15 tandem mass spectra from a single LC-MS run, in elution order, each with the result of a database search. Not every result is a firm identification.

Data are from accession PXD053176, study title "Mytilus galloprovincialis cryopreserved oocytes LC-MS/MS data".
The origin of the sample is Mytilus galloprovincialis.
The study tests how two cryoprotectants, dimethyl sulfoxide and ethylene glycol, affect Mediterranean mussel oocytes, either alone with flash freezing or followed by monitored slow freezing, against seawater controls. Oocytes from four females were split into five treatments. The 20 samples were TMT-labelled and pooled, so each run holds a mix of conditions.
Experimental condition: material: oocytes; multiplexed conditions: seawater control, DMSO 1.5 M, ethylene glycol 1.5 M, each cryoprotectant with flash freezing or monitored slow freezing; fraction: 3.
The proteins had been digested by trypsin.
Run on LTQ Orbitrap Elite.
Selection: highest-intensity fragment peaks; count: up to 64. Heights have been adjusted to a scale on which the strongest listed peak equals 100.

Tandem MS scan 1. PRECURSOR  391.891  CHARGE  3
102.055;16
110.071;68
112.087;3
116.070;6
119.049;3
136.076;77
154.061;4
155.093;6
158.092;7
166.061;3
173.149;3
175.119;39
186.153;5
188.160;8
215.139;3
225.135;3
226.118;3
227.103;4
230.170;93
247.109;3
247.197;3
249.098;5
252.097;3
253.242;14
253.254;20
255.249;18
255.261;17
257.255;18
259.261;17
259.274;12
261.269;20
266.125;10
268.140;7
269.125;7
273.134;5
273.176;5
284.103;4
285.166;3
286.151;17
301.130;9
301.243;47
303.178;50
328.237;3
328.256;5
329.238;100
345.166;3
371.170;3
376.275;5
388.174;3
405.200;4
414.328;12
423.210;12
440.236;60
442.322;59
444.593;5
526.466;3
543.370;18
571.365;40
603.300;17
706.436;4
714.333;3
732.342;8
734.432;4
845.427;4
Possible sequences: {"[TMT6plex]-VLEYHQR": "good"}
Organism: Mytilus galloprovincialis; Measured neutral mass: 1172.651 Da; Order not shown by the fragments: none
Marked peaks: {"y1": 175.12, "y2": 303.18, "y3": 440.24, "y4": 603.30, "y5": 732.34, "y6": 845.43, "b1": 329.24, "b2": 442.32, "b3": 571.37, "b4": 734.43, "y1-NH3": 158.09, "y2-H2O": 285.17, "y2-NH3": 286.15, "y5-H2O": 714.33, "a1": 301.24, "a2": 414.33, "a3": 543.37, "a4": 706.44, "internal-HQ": 266.13, "internal-YH-CO": 273.13, "internal-YH": 301.13, "imm(E)": 102.06, "imm(H)": 110.07, "imm(R-NH3)": 112.09, "imm(Y)": 136.08, "cleaved tag": 230.17}

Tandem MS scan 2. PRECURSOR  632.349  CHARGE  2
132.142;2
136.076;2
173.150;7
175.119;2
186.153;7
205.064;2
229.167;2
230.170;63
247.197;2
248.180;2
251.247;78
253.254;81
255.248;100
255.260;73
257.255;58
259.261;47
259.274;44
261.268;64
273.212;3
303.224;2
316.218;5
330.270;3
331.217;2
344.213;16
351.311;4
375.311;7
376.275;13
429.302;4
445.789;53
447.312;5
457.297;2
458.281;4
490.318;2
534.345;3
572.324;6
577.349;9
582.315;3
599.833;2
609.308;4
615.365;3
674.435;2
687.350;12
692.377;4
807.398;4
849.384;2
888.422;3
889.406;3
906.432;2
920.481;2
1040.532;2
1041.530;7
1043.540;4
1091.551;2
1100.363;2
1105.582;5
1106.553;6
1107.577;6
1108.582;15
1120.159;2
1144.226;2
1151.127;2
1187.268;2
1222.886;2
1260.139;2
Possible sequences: {"[TMT6plex]-NIDDSNK[TMT6plex]": "good"}
Measured neutral mass: 1262.683 Da; Order not shown by the fragments: none
Marked peaks: {"y1": 376.28, "y2": 490.32, "y3": 577.35, "y4": 692.38, "y5": 807.40, "y6": 920.48, "b1": 344.21, "b2": 457.30, "b3": 572.32, "b4": 687.35, "b6": 888.42, "a1": 316.22, "a2": 429.30, "cleaved tag": 230.17}

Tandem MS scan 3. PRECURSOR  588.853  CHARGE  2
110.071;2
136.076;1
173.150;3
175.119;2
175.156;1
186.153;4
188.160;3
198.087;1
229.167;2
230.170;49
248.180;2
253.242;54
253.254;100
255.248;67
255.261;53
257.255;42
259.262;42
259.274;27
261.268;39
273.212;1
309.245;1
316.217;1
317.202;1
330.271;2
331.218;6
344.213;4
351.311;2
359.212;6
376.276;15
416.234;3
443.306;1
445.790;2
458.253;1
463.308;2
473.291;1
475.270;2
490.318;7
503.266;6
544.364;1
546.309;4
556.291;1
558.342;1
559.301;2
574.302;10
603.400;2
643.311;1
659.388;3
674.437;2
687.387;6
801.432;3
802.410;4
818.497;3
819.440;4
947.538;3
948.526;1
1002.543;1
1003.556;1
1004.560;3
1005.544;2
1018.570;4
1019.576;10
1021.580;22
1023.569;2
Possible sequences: {"[TMT6plex]-EGSAINK[TMT6plex]": "good"}
Organism: Mytilus galloprovincialis; Measured neutral mass: 1175.691 Da; Order not shown by the fragments: none
Marked peaks: {"y1": 376.28, "y2": 490.32, "y3": 603.40, "y4": 674.44, "y6": 818.50, "b1": 359.21, "b2": 416.23, "b3": 503.27, "b4": 574.30, "b5": 687.39, "b6": 801.43, "y2-NH3": 473.29, "b4-H2O": 556.29, "a1": 331.22, "a3": 475.27, "a4": 546.31, "a5": 659.39, "cleaved tag": 230.17}

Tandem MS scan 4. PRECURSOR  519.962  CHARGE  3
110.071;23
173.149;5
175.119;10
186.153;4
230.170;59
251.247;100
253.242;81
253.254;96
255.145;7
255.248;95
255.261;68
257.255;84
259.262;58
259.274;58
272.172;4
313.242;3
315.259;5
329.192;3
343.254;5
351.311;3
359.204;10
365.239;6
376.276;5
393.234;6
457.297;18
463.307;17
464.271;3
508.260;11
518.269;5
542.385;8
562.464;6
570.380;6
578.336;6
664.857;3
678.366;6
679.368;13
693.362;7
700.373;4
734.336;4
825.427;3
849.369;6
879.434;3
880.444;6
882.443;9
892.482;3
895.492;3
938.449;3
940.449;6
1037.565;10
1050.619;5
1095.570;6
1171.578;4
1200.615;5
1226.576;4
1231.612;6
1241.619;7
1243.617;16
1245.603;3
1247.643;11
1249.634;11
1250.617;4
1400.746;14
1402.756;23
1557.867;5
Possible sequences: {"[TMT6plex]-YDK[TMT6plex]DDSK[TMT6plex]": "good"}
Organism: Mytilus galloprovincialis; Measured neutral mass: 1556.864 Da; Order not shown by the fragments: none
Marked peaks: {"y1": 376.28, "y2": 463.31, "y3": 578.34, "y4": 693.36, "y5": 1050.62, "b1": 393.23, "b2": 508.26, "b5": 1095.57, "a1": 365.24, "parent": 1557.87, "cleaved tag": 230.17}

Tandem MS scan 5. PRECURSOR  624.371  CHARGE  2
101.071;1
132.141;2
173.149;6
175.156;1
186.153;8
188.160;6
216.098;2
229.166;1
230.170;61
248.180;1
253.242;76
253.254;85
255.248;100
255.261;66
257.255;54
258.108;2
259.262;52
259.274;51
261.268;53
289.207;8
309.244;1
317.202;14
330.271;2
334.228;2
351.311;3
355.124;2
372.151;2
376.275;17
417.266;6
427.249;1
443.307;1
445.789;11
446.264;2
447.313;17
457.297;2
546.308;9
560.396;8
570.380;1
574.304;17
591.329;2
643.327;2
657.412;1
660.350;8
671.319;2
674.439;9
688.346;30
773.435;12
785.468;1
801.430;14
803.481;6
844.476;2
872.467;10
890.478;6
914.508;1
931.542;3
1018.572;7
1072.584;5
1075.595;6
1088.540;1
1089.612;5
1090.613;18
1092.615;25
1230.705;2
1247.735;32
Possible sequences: {"[TMT6plex]-SQENLAK[TMT6plex]": "good"}
Measured neutral mass: 1246.727 Da; Order not shown by the fragments: none
Marked peaks: {"y1": 376.28, "y2": 447.31, "y3": 560.40, "y4": 674.44, "y5": 803.48, "y6": 931.54, "b1": 317.20, "b3": 574.30, "b4": 688.35, "b5": 801.43, "b6": 872.47, "y4-NH3": 657.41, "y5-H2O": 785.47, "y6-NH3": 914.51, "b2-H2O": 427.25, "b4-NH3": 671.32, "a1": 289.21, "a2": 417.27, "a3": 546.31, "a4": 660.35, "a5": 773.44, "a6": 844.48, "parent": 1247.74, "imm(Q)": 101.07, "cleaved tag": 230.17}

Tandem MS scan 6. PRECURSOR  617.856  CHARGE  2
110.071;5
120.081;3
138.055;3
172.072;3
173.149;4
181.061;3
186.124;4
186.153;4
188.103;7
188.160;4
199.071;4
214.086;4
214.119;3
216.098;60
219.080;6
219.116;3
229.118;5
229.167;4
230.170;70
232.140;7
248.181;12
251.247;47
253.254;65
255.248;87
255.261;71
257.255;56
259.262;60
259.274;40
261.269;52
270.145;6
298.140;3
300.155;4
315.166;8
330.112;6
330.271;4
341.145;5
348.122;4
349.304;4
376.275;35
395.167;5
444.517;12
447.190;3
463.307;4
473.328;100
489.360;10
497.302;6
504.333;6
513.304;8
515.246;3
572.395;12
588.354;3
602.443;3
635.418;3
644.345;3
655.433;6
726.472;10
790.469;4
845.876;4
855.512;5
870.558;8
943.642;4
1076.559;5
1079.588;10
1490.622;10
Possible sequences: {"[TMT6plex]-LGEDQSK[TMT6plex]": "speculative"}
Measured neutral mass: 1233.697 Da
Marked peaks: {"y1": 376.28, "y2": 463.31, "b4": 644.35, "cleaved tag": 230.17}

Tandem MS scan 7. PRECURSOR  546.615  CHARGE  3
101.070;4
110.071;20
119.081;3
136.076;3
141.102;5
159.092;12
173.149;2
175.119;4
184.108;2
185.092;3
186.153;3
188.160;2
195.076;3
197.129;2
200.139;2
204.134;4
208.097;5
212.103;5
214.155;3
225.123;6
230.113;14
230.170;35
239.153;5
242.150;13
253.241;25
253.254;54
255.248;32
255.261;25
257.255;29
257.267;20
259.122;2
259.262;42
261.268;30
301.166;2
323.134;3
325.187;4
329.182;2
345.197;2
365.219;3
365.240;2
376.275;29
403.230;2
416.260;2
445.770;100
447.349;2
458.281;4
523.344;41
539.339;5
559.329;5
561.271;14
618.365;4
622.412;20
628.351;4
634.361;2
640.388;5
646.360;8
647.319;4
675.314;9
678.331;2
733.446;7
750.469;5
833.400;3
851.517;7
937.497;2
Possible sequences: {"[TMT6plex]-DTDNWHTYK[TMT6plex]": "fair"}
Measured neutral mass: 1636.823 Da
Marked peaks: {"y1": 376.28, "y2": 539.34, "y3": 640.39, "y8++": 647.32, "b1": 345.20, "b3": 561.27, "b4": 675.31, "imm(H)": 110.07, "imm(Y)": 136.08, "imm(W)": 159.09, "cleaved tag": 230.17}

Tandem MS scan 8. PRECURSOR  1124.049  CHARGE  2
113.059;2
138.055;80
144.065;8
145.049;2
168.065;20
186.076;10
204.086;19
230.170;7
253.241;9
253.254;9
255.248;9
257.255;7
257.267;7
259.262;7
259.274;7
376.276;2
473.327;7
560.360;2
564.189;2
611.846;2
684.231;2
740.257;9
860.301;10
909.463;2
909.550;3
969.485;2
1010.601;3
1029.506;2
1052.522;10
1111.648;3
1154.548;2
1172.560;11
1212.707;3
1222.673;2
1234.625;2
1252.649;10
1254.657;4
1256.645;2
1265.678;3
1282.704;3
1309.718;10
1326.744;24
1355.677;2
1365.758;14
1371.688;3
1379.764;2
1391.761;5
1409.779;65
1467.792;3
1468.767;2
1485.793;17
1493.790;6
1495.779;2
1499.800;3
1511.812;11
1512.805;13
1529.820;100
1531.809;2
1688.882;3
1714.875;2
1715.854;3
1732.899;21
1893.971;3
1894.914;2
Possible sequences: no confident match
Measured neutral mass: 2246.083 Da

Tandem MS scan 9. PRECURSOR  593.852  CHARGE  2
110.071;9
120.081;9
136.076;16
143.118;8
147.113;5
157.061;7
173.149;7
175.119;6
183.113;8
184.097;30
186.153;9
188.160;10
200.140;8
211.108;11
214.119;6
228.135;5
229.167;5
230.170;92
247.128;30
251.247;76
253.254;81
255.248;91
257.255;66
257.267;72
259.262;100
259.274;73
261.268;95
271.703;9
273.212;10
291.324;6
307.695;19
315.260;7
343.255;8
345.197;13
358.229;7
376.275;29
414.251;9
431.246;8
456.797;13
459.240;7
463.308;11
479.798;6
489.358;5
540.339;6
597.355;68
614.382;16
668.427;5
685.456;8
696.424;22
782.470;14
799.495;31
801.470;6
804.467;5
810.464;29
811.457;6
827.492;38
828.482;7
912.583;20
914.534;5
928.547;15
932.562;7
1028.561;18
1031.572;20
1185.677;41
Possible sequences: no peptide assigned
Measured neutral mass: 1185.689 Da

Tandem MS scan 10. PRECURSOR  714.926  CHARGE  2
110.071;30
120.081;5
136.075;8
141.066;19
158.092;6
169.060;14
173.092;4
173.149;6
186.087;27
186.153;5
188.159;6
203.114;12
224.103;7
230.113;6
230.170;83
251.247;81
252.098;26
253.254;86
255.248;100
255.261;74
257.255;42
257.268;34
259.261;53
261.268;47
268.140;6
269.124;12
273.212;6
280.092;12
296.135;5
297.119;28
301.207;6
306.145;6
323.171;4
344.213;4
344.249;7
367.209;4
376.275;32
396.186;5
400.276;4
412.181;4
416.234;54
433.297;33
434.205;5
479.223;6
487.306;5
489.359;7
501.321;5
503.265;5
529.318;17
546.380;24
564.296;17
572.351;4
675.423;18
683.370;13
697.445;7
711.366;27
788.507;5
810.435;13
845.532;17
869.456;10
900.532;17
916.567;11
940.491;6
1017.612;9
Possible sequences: {"[TMT6plex]-ADLPNEAIK[TMT6plex]": "fair"}
Measured neutral mass: 1427.837 Da
Marked peaks: {"y1": 376.28, "y2": 489.36, "y6": 900.53, "b1": 301.21, "b2": 416.23, "b3": 529.32, "b6": 869.46, "b7": 940.49, "a1": 273.21, "a3": 501.32, "cleaved tag": 230.17}

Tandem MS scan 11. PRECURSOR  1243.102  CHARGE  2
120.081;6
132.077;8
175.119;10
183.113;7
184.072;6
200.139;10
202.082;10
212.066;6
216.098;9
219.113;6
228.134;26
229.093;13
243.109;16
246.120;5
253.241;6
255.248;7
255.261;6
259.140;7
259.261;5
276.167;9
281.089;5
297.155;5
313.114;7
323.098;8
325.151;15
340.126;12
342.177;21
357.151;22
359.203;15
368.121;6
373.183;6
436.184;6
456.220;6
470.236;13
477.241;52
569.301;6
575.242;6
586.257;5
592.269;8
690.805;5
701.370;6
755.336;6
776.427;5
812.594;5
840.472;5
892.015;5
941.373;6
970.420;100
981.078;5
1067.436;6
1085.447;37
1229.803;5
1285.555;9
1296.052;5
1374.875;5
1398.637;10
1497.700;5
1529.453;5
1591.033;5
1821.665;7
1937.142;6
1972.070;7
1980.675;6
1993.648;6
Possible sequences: unknown
Measured neutral mass: 2484.189 Da

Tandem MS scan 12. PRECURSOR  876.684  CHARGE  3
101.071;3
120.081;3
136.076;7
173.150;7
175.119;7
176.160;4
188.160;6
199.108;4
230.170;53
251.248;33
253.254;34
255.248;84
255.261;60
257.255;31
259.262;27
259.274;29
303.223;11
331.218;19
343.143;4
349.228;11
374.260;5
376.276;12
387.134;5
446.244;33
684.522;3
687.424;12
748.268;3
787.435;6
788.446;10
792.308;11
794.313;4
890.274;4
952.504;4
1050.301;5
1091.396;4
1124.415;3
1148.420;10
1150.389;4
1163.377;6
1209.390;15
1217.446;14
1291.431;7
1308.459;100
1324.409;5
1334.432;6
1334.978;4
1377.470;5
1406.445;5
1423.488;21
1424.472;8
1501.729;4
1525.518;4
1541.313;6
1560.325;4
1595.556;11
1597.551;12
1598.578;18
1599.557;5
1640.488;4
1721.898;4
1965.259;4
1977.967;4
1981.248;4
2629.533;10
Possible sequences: unidentified
Measured neutral mass: 2627.030 Da

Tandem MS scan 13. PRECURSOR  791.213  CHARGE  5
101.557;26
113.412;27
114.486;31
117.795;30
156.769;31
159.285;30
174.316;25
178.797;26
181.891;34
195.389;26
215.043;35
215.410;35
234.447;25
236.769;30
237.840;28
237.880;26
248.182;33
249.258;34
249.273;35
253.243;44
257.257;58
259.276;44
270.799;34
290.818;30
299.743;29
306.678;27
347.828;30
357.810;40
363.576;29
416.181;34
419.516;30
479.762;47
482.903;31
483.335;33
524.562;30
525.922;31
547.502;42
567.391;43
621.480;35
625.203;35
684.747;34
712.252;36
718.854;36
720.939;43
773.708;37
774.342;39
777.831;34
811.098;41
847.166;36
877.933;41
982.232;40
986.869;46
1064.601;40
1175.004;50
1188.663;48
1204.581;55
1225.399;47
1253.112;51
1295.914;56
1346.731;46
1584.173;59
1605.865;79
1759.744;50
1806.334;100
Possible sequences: no confident match
Measured neutral mass: 3951.029 Da

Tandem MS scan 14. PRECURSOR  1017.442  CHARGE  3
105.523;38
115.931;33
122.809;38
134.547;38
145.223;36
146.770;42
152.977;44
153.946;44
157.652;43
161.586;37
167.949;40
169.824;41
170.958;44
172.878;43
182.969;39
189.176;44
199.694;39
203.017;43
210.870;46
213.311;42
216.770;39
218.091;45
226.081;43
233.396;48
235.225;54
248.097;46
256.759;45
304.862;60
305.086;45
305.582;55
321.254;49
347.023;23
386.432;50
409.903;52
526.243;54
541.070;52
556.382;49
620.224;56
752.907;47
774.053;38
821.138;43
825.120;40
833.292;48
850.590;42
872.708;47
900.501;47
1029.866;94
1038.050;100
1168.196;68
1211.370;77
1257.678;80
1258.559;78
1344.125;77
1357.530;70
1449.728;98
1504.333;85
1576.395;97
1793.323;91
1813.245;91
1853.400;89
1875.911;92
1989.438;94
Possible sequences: {"[Acetyl]-M[Oxidation]DLDLLAESESDSESSHSNQDNVSVQR": "tentative"}
Measured neutral mass: 3049.304 Da
Marked peaks: {"b2": 305.09}

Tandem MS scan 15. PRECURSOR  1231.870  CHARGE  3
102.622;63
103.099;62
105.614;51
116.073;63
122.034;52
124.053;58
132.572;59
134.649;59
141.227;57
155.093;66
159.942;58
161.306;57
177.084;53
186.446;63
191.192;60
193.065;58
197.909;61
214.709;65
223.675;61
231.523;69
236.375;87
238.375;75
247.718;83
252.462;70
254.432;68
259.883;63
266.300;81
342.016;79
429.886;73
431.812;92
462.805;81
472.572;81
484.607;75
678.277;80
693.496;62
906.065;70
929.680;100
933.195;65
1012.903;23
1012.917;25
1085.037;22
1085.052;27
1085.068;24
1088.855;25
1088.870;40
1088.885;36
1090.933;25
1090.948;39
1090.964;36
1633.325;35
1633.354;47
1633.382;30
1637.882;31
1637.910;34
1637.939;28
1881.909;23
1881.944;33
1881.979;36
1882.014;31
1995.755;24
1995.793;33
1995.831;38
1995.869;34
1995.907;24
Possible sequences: no reliable match
Measured neutral mass: 3692.588 Da